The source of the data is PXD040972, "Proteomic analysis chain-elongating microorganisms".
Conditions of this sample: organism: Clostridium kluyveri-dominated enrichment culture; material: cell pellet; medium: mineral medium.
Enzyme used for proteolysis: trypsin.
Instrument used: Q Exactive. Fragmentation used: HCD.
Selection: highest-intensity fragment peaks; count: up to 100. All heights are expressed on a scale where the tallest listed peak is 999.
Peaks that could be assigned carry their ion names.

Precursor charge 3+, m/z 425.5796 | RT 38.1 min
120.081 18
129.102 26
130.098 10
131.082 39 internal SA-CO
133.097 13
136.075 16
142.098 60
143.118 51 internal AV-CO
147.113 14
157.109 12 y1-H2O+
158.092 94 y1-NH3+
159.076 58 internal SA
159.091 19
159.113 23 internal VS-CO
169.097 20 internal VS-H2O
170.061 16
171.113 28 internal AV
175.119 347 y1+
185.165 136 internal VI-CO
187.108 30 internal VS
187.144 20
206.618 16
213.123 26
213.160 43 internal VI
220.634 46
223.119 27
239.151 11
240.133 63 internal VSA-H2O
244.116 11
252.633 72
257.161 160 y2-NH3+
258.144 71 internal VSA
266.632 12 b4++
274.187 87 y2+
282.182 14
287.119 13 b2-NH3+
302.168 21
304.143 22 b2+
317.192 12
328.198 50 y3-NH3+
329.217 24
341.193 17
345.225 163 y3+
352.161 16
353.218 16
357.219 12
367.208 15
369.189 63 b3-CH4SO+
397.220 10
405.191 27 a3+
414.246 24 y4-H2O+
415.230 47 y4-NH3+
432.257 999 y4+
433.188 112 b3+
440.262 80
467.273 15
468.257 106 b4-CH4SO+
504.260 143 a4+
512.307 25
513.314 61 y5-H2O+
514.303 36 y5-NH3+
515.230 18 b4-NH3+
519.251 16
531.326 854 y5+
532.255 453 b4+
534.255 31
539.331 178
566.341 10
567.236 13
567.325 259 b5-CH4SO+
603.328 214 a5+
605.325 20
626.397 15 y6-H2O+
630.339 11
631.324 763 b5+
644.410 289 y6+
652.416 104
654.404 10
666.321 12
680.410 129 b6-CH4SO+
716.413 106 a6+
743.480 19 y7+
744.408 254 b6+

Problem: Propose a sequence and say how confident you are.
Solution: M(ox)REVVIVSAVR (confident, 99%)

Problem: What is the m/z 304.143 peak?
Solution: Peak m/z 304.143 -> b2+: the first 2 residues (MR), charge 1+.

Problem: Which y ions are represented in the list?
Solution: y1, y2, y3, y4, y5, y6 and y7.

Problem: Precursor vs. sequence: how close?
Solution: m/z (calc) = 425.5798; error = -0.5 ppm.